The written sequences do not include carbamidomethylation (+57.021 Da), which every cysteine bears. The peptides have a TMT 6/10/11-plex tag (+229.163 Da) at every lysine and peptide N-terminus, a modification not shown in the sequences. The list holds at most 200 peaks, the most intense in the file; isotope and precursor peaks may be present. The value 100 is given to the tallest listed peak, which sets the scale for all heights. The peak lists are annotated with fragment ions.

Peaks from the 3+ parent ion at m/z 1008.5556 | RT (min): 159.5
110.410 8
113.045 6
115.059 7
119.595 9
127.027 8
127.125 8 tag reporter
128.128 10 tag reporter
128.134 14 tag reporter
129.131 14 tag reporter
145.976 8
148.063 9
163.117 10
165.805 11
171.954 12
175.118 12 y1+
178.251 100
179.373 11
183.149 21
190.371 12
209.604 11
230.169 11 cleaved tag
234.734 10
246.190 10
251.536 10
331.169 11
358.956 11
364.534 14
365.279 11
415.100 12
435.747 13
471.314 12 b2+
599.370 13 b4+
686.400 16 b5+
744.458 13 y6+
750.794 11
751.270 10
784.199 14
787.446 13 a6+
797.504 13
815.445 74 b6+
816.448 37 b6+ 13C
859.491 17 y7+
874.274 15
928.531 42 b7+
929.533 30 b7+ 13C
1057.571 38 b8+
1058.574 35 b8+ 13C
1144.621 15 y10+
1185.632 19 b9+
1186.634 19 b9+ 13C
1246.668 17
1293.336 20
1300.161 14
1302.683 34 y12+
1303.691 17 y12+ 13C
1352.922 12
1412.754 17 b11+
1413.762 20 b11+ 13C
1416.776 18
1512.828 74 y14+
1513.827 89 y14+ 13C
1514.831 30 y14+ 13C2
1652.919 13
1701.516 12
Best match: QLAGSELEQLNVPIGTGLDDILETIR
Probability correct: 98%
PTMs: only the fixed ones | Precursor error: +2.0 ppm | Residues whose order the peaks leave open: Q1-L2, A3-G4, L10-N11, P13-I14, G15-T16, G17-D19, I21-I25

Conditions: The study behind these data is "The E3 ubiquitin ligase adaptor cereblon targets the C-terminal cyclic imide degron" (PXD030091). The study's record names Homo sapiens and Bos taurus. The sample: material: eye lens; extract: tryptic peptides, high-pH reversed-phase fraction; fraction: 4. Proteins were cut into peptides with trypsin. Fragmentation was carried out by HCD, with Orbitrap Fusion Lumos as the instrument.